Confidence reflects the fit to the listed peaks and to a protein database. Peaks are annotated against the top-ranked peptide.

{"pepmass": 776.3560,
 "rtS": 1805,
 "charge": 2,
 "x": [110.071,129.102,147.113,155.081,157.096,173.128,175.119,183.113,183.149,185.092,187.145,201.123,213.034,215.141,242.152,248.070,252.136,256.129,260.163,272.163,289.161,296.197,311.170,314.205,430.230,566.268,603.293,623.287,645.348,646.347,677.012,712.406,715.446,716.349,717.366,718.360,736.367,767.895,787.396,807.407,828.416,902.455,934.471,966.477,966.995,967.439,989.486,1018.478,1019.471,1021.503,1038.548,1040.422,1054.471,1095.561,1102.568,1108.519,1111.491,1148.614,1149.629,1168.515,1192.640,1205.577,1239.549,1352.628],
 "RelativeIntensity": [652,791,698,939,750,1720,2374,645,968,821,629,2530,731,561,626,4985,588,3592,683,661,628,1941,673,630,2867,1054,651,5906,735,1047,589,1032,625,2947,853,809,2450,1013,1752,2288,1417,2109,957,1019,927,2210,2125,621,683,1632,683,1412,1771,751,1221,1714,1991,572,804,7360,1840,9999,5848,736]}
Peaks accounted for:
175.119,y1 +R
716.349,y6
787.396,y7 +A
934.471,y8 +F
1021.503,y9 +S
1108.519,y10 +S
1205.577,y11 +P
603.293,y11++
248.070,b2 +SC(cam)
Sequences that fit:
- SC(cam)VPSSFAPEESVR - 99%
Formula: C65H102N18O24S
Monoisotopic mass: 1550.7035 Da
Precursor error: -3.9 ppm
Cleavages seen: 8 of 13
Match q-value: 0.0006
Measured neutral mass: 1550.697 Da
Stretches of unproven order: S1-C2, P9-V13
Probably mixed in: ISIAGGSC(cam)AIGGGYGGR, 2+, precursor 776.88. Ions: b2 201.123, y3 289.161, b3 314.205, y6 566.268, y7 623.287, y9 807.407, y10 967.439, y11 1054.471, y12 1111.491, y13 1168.515, y14 1239.549, y15 1352.628

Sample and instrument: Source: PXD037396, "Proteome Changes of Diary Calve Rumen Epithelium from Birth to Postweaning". In terms of species, the sample is from Bos taurus. Sample details: strain: Holstein; material: rumen epithelium. Enzyme used for proteolysis: trypsin. Spectra from Q Exactive HF, fragmentation method HCD.